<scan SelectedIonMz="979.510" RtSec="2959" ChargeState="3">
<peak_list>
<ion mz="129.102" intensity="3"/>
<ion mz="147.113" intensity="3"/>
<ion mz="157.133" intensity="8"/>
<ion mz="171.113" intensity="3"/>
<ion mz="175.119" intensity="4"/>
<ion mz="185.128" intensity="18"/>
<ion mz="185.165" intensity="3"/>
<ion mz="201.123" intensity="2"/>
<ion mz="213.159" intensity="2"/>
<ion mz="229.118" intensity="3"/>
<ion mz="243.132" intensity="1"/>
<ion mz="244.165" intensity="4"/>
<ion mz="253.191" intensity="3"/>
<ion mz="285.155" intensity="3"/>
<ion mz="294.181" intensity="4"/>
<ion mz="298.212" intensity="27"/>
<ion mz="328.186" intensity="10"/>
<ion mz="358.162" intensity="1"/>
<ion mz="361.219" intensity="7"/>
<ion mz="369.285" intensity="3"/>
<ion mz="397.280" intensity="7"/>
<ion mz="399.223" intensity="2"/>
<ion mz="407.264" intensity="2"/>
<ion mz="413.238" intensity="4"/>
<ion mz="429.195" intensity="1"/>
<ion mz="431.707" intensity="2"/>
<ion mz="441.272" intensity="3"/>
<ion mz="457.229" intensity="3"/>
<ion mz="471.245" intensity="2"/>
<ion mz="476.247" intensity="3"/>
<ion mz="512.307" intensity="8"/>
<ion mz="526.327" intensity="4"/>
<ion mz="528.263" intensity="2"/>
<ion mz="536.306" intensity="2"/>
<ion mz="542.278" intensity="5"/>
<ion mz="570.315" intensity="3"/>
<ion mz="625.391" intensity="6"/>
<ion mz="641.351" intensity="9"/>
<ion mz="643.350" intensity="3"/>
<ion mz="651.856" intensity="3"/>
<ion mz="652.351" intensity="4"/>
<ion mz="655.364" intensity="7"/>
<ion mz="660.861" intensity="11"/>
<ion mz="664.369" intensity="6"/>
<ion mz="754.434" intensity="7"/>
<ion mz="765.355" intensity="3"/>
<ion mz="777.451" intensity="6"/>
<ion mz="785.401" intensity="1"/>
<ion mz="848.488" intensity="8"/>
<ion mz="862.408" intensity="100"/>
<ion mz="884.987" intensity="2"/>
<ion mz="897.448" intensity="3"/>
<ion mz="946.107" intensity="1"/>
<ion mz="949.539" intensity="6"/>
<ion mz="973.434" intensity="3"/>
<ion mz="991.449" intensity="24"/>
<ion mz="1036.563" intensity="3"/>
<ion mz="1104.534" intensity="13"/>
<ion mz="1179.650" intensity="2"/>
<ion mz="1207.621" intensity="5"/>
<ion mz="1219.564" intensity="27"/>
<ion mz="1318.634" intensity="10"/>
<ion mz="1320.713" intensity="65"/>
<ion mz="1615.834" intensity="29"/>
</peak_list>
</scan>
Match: [Acetyl]-C[Carbamidomethyl]DIPPRGLKMASTFIGNSTAIQELFK
Probability: 0.90
Mods: acetylation on the N-terminus and carbamidomethylation on C1
Formula: C130H210N34O39S2
Calculated mass: 2935.4936 Da
Cleavages seen: 12 of 25
Taxon: Homo sapiens
Measured neutral mass: 2935.508 Da
Interpreted peaks:
ion	m/z
y1-H2O	129.10
y1	147.11
IGN internal	285.16
y2	294.18
y3	407.26
b8 2+	476.25
y4	536.31
y12-H2O 2+	651.86
y12-NH3 2+	652.35
y12 2+	660.86
y5	664.37
y6	777.45
y7	848.49
y8	949.54
y9	1036.56
y11	1207.62
y12	1320.71

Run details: This sample is of Homo sapiens origin. For these spectra the fragmentation method was HCD.